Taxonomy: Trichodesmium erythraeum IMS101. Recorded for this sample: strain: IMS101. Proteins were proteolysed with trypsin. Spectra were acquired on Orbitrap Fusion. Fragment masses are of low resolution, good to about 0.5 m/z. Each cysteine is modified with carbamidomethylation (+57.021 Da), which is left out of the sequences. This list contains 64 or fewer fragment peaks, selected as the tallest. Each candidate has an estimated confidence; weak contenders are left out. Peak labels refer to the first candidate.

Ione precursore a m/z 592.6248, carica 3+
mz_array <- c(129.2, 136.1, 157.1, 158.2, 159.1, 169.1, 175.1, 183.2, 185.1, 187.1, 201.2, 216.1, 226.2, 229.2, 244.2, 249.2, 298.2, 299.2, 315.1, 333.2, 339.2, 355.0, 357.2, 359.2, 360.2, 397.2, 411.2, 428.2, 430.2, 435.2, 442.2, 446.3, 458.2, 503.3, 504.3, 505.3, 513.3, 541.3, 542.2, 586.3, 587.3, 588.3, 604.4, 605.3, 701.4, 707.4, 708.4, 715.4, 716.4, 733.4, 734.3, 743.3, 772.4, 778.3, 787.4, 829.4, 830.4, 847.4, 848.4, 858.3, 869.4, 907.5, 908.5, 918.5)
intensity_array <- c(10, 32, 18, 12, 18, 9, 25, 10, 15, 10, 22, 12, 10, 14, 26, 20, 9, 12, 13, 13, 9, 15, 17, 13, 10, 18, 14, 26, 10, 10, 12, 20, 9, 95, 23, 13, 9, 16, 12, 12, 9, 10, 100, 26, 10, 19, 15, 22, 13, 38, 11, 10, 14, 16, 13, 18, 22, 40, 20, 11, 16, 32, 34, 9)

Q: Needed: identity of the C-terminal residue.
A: That is arginine (R).

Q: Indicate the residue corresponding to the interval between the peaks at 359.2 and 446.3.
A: The interval measures 87.1 and matches serine (S), residue mass 87.0.

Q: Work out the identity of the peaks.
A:
y1 175.1
b2 185.1
b3 299.2
y3 359.2
b4-NH3 411.2
b4 428.2
y4 446.3
y5 503.3
y5 13C 504.3
a5 or b10-H2O^2+ 513.3
b5 541.3
y6-H2O 586.3
y6 604.4
y6 13C 605.3
y7-H2O 715.4
y7 733.4
y7 13C 734.3
b7 or y15-H2O^2+ 787.4
y8 847.4
y8 13C 848.4
b8 858.3
y9 918.5

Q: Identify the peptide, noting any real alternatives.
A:
- LANELMDAANETGSAIR [99%]

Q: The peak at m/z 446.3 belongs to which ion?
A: What appears at m/z 446.3 is y4, namely the last 4 residues (SAIR), charge 1+.

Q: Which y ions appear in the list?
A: y1, y3, y4, y5, y6, y7, y8 and y9.

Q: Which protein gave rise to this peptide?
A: Small ribosomal subunit protein uS7 (rpsG, Q118Z4), residues 120 to 136.

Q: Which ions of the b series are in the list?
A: b2, b3, b4, b5 and b8.